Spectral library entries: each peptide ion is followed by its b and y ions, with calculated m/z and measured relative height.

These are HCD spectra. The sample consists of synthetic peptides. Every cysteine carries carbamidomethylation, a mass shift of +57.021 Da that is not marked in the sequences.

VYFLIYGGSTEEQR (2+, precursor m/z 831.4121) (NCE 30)
175.119 30 y1
263.139 350 b2
303.178 60 y2
410.207 470 b3
432.220 40 y3
513.728 10 y9²⁺
523.292 230 b4
561.263 20 y4
636.376 60 b5
662.310 30 y5
749.342 60 y6
799.439 10 b6
806.364 170 y7
863.385 659 y8
1026.449 999 y9
1139.533 360 y10
1252.617 120 y11
1399.685 70 y12

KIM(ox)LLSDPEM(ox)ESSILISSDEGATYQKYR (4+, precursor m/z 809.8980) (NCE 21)
595.793 166 b10²⁺
615.390 250 b5
659.307 250 y11²⁺
660.315 250 b11²⁺
702.422 83 b6
702.823 500 y12²⁺
703.831 333 b12²⁺
732.016 250 y19³⁺
747.347 83 b13²⁺
759.365 833 y13²⁺
803.889 83 b14²⁺
807.381 500 y21³⁺
815.907 999 y14²⁺
817.449 583 b7
860.431 166 b15²⁺
872.449 416 y15²⁺
915.965 416 y16²⁺
916.973 250 b16²⁺
959.481 416 y17²⁺
960.489 250 b17²⁺
1024.003 333 y18²⁺
1043.544 250 b9
1097.520 166 y19²⁺

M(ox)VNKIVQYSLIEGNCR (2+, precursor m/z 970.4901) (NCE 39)
175.119 579 y1
247.111 340 b2
361.154 380 b3
506.214 659 y4
602.333 120 b5
635.257 190 y5
701.401 90 b6
748.341 170 y6
861.425 180 y7
948.457 460 y8
1111.520 430 y9
1239.579 529 y10
1338.647 999 y11
1451.731 490 y12
1579.826 100 y13

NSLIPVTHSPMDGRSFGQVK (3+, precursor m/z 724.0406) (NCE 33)
147.113 230 y1
202.082 320 b2
246.181 40 y2
315.166 969 b3
428.250 80 b4
431.261 30 y4
439.746 130 y8²⁺
611.306 80 y11²⁺
654.822 120 y12²⁺
723.351 200 y13²⁺
773.875 280 y14²⁺
823.409 80 y15²⁺
871.936 999 y16²⁺
878.484 230 y8
928.478 90 y17²⁺
1221.604 420 y11
1308.636 240 y12
1445.695 30 y13

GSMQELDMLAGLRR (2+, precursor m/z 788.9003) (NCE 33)
145.061 20 b2
175.119 480 y1
276.101 70 b3
331.220 30 y2
404.160 100 b4
408.747 999 y7²⁺
466.261 70 y8²⁺
501.326 80 y4
522.803 250 y9²⁺
533.202 140 b5
572.363 90 y5
587.324 60 y10²⁺
646.286 40 b6
651.353 120 y11²⁺
685.447 70 y6
716.874 120 y12²⁺
760.390 100 y13²⁺
816.487 589 y7
892.354 40 b8
931.514 120 y8
1005.438 30 b9
1044.598 90 y9
1173.641 60 y10
1402.682 140 b13

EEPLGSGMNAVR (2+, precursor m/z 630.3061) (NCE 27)
175.119 20 y1
259.092 60 b2
356.145 20 b3
459.267 20 y4
501.263 999 y10²⁺
590.308 20 y5
647.329 80 y6
734.361 80 y7
791.383 310 y8
904.467 60 y9
1001.520 120 y10

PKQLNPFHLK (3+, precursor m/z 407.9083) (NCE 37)
147.113 470 y1
199.132 20 y3²⁺
226.155 659 b2
260.197 500 y2
291.174 30 b5²⁺
321.192 360 y5²⁺
339.700 30 b6²⁺
354.214 999 b3
397.256 959 y3
467.298 410 b4
544.324 509 y4
581.341 110 b5
641.377 879 y5
755.420 40 y6
825.462 50 b7
868.504 30 y7

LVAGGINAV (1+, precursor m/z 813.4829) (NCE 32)
189.123 63 y2
213.160 379 b2
284.197 190 b3
303.166 354 y3
341.218 202 b4
398.240 999 b5
416.250 63 y4
473.272 25 y5
511.324 291 b6
530.293 76 y6
601.330 177 y7
625.367 215 b7
696.404 316 b8
700.399 25 y8

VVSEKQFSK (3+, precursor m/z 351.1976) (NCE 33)
147.113 869 y1
199.144 210 b2
234.145 929 y2
319.187 240 y5²⁺
381.213 879 y3
427.224 659 y7²⁺
509.272 679 y4
637.367 999 y5
766.409 270 y6
853.441 719 y7

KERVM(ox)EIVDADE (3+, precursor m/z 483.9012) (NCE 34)
148.060 999 y1
258.145 20 b2
263.087 230 y2
330.679 20 b5²⁺
395.200 210 b6²⁺
414.246 20 b3
451.742 460 b7²⁺
501.276 200 b8²⁺
513.314 10 b4
558.790 500 b9²⁺
594.308 60 b10²⁺
651.822 70 b11²⁺
660.350 30 b5
789.392 90 b6
902.476 80 b7
1001.545 20 b8

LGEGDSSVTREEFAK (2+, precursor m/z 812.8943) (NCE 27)
147.113 679 y1
171.113 170 b2
218.150 779 y2
365.218 639 y3
472.204 529 b5
494.261 250 y4
577.296 699 y10²⁺
623.304 100 y5
630.789 260 b12²⁺
663.320 999 y12²⁺
704.323 350 b13²⁺
727.842 659 y13²⁺
739.842 270 b14²⁺
756.352 779 y14²⁺
779.405 180 y6
880.452 330 y7
979.521 260 y8
1002.485 170 b10
1066.553 200 y9
1131.528 290 b11
1153.585 729 y10
1260.570 679 b12
1325.633 250 y12
1407.639 599 b13
1478.676 929 b14

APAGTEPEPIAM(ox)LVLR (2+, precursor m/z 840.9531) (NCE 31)
169.097 250 b2
175.119 130 y1
240.134 130 b3
288.203 70 y2
297.156 100 b4
398.203 100 b5
464.786 90 y8²⁺
500.355 30 y4
527.246 380 b6
577.834 100 y10²⁺
718.428 40 y6
753.341 80 b8
805.435 190 y15²⁺
928.565 280 y8
963.478 30 b10
1057.607 30 y9
1154.660 999 y10
1283.703 160 y11
1384.750 40 y12
1441.772 90 y13
1512.809 70 y14